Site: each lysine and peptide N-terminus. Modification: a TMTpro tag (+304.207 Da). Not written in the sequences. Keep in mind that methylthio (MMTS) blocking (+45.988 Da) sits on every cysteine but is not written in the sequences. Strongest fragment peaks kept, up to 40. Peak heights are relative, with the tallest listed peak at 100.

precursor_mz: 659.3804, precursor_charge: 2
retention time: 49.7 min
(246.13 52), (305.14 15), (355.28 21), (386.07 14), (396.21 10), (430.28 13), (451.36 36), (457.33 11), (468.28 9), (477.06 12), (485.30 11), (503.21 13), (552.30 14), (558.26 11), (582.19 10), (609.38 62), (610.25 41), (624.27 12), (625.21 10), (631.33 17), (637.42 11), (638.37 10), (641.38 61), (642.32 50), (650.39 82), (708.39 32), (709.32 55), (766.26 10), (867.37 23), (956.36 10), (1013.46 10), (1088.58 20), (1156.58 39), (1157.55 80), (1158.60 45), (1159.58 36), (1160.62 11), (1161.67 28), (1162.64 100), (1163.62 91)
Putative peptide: GCVVGTK
Reliability: 0.99
Molecular formula: C44[13C]14H102N10[15N]4O15S2; Precursor mass error: +1.6 ppm; Cleavages seen: 5 of 6; Source protein: Large ribosomal subunit protein uL3 (RPL3, P39023); Organism: Homo sapiens
What each peak is: y1 at 451.36, y2 at 552.30, a3 at 582.19, y3 at 609.38, p-H2O++ at 650.39, y4 at 708.39, b4 at 709.32, b5 at 766.26, b6 at 867.37, y6 at 956.36

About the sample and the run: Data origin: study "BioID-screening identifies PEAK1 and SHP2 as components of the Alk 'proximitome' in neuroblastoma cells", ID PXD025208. Organism of origin: Homo sapiens. Conditions of this sample: strain: neuroblastoma cell line expressing inducible ALK-BirA*; material: cells; extract: streptavidin pull-down of biotinylated proteins. Digestion was done with trypsin. Instrument: Orbitrap Fusion Lumos (fragmentation by CID). Expect fragment mass errors of up to 0.5 m/z.